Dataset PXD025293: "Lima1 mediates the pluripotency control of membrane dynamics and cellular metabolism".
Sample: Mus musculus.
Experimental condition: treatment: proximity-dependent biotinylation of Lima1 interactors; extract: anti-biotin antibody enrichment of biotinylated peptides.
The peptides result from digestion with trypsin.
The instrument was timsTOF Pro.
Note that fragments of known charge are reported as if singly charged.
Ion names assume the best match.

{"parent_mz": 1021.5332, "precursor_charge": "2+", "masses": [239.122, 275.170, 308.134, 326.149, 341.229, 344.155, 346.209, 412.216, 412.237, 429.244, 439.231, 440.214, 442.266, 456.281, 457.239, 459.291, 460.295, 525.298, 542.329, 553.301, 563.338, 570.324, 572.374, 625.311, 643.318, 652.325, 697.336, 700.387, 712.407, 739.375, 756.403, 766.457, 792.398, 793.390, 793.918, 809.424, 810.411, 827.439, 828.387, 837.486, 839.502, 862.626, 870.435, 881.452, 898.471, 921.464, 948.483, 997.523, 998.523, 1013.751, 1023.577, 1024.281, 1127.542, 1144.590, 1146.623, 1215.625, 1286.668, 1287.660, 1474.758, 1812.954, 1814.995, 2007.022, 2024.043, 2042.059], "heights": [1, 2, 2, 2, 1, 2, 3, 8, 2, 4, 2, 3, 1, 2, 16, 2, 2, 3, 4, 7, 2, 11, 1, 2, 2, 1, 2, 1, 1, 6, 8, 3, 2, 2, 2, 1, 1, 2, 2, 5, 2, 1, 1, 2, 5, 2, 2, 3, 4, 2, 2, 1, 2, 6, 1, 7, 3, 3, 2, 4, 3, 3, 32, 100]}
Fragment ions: 275.17 is y2 +QK, 346.21 is y3 +A, 459.29 is y4 +I, 572.37 is y5 +L, 766.46 is y7 +GH, 837.49 is y8 +A, 997.52 is y9 +C[+57.0215], 1144.59 is y10 +F, 1215.63 is y11 +A, 1286.67 is y12 +A, 1812.95 is y16, 344.16 is b3 +QTN, 457.24 is b4 +I, 570.32 is b5 +I, 756.40 is b6 +W, 827.44 is b7 +A, 898.47 is b8 +A, 792.40 is b14^2+, 948.48 is b17^2+ +IAQ, 442.27 is y4-17, 326.15 is b3-18, 439.23 is b4-18, 440.21 is b4-17, 553.30 is b5-17, 739.38 is b6-17, 809.42 is b7-18, 810.41 is b7-17, 881.45 is b8-17, 429.24 is a4, 542.33 is a5, 2042.06 is precursor, 998.52 is y9 13C
Plausible peptides:
  QTNIIWAAFC[+57.0215]AGHLIAQK	almost certain
Modified residues: carbamidomethylation on C10 | Chemical formula: C93H144N26O24S | Calculated mass: 2041.0568 Da | Precursor error: -2.4 ppm | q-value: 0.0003 | Order not shown by the fragments: Q1-T2, G12-H13